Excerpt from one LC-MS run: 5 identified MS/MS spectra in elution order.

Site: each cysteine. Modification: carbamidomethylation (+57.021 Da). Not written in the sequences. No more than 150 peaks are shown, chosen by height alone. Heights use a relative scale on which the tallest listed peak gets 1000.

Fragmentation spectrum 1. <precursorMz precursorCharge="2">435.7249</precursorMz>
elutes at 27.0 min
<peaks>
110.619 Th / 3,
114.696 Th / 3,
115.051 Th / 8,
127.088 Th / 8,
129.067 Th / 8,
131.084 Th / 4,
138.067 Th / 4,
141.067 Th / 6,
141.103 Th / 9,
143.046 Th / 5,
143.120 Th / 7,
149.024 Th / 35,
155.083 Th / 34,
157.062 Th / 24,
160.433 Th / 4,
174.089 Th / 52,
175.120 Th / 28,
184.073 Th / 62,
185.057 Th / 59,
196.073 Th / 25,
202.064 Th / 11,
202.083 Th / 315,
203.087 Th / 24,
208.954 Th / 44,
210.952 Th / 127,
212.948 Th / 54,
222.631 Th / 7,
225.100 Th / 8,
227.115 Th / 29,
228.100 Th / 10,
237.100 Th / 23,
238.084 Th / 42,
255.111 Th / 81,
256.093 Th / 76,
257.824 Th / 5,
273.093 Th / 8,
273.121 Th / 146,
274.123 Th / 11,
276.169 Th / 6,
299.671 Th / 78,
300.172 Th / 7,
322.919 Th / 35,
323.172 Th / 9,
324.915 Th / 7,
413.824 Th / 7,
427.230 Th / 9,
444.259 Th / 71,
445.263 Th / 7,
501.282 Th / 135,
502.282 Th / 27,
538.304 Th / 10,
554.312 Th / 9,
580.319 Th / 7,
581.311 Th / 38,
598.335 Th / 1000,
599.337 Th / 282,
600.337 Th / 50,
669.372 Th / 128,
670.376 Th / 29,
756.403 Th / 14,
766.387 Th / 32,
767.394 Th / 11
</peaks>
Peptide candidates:
#1 NSAPGPATR (confidence 0.99)
Chemical formula: C35H59N13O13
Mass error: -0.3 ppm
Intensity explained: 82%
Bonds covered: 7 of 8
Organism: Homo sapiens
Measured neutral mass: 869.435 Da
Peak assignments: 127.088 internal PG-CO, 155.083 internal PG, 174.089 a2, 175.120 y1, 184.073 b2-H2O, 185.057 b2-NH3, 202.083 b2, 203.087 b2 13C, 222.631 y4 2+, 255.111 b3-H2O, 256.093 b3-NH3, 273.121 b3, 274.123 b3 13C, 276.169 y2, 299.671 y6 2+, 300.172 y6 2+ 13C, 323.172 internal APGP, 427.230 y4-NH3, 444.259 y4, 445.263 y4 13C, 501.282 y5, 502.282 y5 13C, 580.319 y6-H2O, 581.311 y6-NH3, 598.335 y6, 599.337 y6 13C, 600.337 y6 13C2, 669.372 y7, 670.376 y7 13C, 756.403 y8

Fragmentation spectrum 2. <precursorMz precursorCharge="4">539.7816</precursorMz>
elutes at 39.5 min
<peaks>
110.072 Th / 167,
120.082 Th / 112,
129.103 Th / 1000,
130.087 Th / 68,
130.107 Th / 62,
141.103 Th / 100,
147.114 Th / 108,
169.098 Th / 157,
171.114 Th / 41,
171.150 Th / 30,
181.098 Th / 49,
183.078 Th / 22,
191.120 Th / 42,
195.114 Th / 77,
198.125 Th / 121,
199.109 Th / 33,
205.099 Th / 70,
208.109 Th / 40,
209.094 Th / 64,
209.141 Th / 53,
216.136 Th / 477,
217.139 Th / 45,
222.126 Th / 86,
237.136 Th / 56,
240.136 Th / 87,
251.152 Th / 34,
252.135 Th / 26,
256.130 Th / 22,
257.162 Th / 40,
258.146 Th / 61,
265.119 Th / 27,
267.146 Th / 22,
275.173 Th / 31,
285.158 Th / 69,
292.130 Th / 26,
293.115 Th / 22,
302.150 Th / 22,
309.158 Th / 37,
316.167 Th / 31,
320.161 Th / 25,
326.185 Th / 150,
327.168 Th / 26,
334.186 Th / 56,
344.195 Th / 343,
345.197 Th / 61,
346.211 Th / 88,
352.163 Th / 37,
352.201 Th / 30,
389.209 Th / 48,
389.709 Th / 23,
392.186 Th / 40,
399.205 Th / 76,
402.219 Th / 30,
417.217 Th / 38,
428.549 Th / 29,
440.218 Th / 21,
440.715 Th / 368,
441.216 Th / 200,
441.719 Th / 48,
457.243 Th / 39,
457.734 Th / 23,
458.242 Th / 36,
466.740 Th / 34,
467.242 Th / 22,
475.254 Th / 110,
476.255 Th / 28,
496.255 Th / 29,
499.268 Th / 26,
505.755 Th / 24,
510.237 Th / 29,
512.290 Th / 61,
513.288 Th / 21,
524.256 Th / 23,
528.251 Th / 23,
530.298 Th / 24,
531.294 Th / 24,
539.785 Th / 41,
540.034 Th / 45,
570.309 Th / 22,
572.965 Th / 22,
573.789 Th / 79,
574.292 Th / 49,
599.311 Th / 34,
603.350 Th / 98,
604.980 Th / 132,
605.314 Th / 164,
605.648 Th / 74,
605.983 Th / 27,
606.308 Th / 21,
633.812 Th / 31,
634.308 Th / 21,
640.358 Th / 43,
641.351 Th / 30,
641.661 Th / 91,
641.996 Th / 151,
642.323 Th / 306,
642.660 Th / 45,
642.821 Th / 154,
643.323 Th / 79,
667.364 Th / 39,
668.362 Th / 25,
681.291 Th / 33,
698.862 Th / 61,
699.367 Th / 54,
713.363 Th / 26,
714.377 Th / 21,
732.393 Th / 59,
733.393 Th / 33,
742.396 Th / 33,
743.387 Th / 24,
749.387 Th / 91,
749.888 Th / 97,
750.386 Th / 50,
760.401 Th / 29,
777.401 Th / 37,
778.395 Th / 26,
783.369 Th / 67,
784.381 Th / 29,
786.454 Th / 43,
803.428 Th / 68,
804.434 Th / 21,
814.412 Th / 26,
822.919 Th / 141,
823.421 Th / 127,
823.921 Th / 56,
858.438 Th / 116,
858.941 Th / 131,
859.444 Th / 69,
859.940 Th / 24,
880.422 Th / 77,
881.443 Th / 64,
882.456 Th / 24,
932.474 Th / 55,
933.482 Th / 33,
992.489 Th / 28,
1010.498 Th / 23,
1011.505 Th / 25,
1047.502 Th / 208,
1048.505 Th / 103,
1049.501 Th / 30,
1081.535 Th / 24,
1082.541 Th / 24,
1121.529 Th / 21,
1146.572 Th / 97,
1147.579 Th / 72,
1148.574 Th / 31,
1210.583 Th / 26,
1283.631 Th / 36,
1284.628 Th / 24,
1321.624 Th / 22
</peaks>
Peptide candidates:
#1 SKQPAFTIHVDEAEKEAQK (confidence 0.99)
Chemical formula: C94H150N26O32
Mass error: +2.9 ppm
Intensity explained: 71%
Bonds covered: 17 of 18
Organism: Homo sapiens
Measured neutral mass: 2155.097 Da
Peak assignments: 110.072 imm(H), 120.082 imm(F), 129.103 y1-H2O, 130.087 y1-NH3, 130.107 y1-H2O 13C, 141.103 internal PA-CO, 147.114 y1, 169.098 internal PA, 198.125 b2-H2O, 199.109 b2-NH3, 209.141 internal HV-CO, 216.136 b2, 217.139 b2 13C, 237.136 internal HV, 251.152 internal IH, 257.162 y2-H2O, 258.146 y2-NH3, 275.173 y2, 302.150 internal AFT-H2O, 316.167 internal PAF, 320.161 internal AFT, 326.185 b3-H2O, 327.168 b3-NH3, 344.195 b3, 345.197 b3 13C, 346.211 y3, 352.163 internal HVD, 352.201 internal TIH, 402.219 y7 2+, 417.217 internal PAFT, 428.549 y11 3+, 457.243 y4-H2O, 457.734 y8-H2O 2+, 466.740 y8 2+, 467.242 y8 2+ 13C, 475.254 y4, 476.255 y4 13C, 499.268 internal FTIH, 512.290 b5, 524.256 y9 2+, 530.298 internal PAFTI, 539.785 p 4+, 540.034 p 4+ 13C, 573.789 y10 2+, 574.292 y10 2+ 13C, 603.350 y5, 604.980 y16 3+, 605.314 y16 3+ 13C, 605.648 y16 3+ 13C2, 605.983 y16 3+ 13C3, 633.812 y11-NH3 2+, 634.308 y11-NH3 2+ 13C, 641.351 b6-H2O, 642.323 y11 2+, 642.821 y11 2+ 13C, 643.323 y11 2+ 13C2, 667.364 internal PAFTIH, 668.362 internal PAFTIH 13C, 698.862 y12 2+, 699.367 y12 2+ 13C, 714.377 y6-H2O, 732.393 y6, 733.393 y6 13C, 742.396 b7-H2O, 749.387 y13 2+, 749.888 y13 2+ 13C, 750.386 y13 2+ 13C2, 760.401 b7, 803.428 y7, 804.434 y7 13C, 814.412 y14-NH3 2+, 822.919 y14 2+, 823.421 y14 2+ 13C, 823.921 y14 2+ 13C2, 858.438 y15 2+, 858.941 y15 2+ 13C, 859.444 y15 2+ 13C2, 859.940 y15 2+ 13C3, 932.474 y8, 933.482 y8 13C, 1047.502 y9, 1048.505 y9 13C, 1049.501 y9 13C2, 1146.572 y10, 1147.579 y10 13C, 1148.574 y10 13C2, 1283.631 y11, 1284.628 y11 13C

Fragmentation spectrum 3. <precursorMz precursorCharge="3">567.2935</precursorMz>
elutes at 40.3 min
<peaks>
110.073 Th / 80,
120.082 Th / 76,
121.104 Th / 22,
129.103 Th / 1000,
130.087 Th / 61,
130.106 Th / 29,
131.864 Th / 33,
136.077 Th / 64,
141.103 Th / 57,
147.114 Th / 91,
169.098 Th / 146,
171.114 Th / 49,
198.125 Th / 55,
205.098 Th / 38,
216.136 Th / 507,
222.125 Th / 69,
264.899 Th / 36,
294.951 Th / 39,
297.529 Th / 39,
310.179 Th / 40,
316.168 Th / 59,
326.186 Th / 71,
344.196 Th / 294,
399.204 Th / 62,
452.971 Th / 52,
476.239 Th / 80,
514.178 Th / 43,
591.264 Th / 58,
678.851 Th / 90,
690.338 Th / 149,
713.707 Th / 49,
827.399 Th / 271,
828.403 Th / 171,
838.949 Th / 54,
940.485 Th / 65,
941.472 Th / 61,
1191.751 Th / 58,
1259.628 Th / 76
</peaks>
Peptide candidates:
#1 SKQPAFTIHVDEAEK (confidence 0.99)
Chemical formula: C75H118N20O25
Mass error: +0.6 ppm
Intensity explained: 81%
Bonds covered: 9 of 14
Organism: Homo sapiens
Measured neutral mass: 1698.859 Da
Peak assignments: 110.073 imm(H), 120.082 imm(F), 129.103 y1-H2O, 130.087 y1-NH3, 130.106 y1-H2O 13C, 141.103 internal PA-CO, 147.114 y1, 169.098 internal PA, 198.125 b2-H2O, 216.136 b2, 316.168 internal PAF, 326.186 b3-H2O, 344.196 b3, 476.239 y4, 591.264 y5, 678.851 y12 2+, 690.338 y6, 827.399 y7, 828.403 y7 13C, 940.485 y8, 1259.628 y11

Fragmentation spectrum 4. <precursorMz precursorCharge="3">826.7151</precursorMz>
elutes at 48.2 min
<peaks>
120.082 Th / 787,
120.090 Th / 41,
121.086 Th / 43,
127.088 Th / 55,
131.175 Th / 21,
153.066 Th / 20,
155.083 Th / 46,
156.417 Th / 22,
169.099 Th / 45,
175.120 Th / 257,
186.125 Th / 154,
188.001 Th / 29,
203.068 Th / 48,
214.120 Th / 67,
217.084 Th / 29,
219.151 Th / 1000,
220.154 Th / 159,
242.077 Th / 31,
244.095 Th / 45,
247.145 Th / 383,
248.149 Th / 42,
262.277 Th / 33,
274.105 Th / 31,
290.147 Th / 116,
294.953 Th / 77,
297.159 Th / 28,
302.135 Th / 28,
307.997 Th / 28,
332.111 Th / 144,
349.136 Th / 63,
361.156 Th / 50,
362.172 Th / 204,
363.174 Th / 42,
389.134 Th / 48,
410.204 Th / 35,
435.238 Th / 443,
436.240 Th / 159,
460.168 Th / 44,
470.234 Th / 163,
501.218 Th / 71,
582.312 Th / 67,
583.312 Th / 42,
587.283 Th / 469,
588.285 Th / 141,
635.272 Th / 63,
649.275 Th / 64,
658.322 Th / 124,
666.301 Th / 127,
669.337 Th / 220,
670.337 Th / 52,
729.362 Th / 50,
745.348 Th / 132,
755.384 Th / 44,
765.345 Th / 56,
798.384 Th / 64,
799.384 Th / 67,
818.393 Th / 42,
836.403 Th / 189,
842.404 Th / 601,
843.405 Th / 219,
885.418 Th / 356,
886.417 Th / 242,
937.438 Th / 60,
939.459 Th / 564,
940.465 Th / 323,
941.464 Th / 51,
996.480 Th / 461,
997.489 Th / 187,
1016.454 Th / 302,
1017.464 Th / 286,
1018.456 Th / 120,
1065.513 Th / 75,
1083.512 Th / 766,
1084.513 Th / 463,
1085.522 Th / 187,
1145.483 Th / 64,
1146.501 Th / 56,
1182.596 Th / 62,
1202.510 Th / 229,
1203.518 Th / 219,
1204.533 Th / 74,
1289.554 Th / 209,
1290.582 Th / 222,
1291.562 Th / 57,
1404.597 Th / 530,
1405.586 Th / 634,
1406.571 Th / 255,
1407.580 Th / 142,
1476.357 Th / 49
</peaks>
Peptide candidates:
#1 [Carbamyl]-KPGMKSRFVDSGEMSESFPYR (confidence 0.90)
Chemical formula: C107H164N30O34S2
Mass error: -9.4 ppm
Intensity explained: 33%
Bonds covered: 11 of 20
Organism: Homo sapiens
Measured neutral mass: 2477.123 Da
Peak assignments: 120.082 imm(F), 121.086 imm(F) 13C, 155.083 b3-NH3 2+, 175.120 y1, 274.105 internal SGE, 302.135 internal VDS, 362.172 internal FVD, 363.174 internal FVD 13C, 389.134 internal DSGE, 435.238 y3, 436.240 y3 13C, 582.312 y4, 583.312 y4 13C, 669.337 y5, 670.337 y5 13C, 798.384 y6, 885.418 y7, 886.417 y7 13C, 1016.454 y8, 1017.464 y8 13C, 1145.483 y9, 1202.510 y10, 1203.518 y10 13C, 1289.554 y11, 1404.597 y12
Probably co-isolated: NVM[Oxidation]SAFGLTDDQVSGPPSAPAEDR (3+, m/z 826.38): 214.120 b2, 290.147 y2, 361.156 b3, 587.283 y5, 658.322 y6, 745.348 y7, 836.403 b8, 842.404 y8, 939.459 y9, 996.480 y10, 1083.512 y11

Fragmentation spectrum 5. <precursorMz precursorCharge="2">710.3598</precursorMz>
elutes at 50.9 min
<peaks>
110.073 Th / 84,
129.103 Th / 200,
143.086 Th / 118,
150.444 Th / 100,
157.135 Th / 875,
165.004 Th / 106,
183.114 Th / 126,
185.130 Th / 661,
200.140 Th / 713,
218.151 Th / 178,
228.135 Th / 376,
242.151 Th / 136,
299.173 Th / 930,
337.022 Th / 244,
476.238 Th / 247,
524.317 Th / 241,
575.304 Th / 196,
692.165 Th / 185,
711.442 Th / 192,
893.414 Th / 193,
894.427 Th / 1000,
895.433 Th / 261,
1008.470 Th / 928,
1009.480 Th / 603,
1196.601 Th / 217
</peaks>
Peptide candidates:
#1 ALNLNGFDVEEAK (confidence 0.99)
Chemical formula: C62H98N16O22
Mass error: +0.6 ppm
Intensity explained: 79%
Bonds covered: 7 of 12
Organism: Homo sapiens
Measured neutral mass: 1418.705 Da
Peak assignments: 129.103 y1-H2O, 157.135 a2, 185.130 b2, 200.140 y2-H2O, 218.151 y2, 228.135 internal LN, 299.173 b3, 476.238 y4, 575.304 y5, 894.427 y8, 895.433 y8 13C, 1008.470 y9, 1009.480 y9 13C

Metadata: The biological source of the sample is Homo sapiens. Precursor fragmentation: HCD.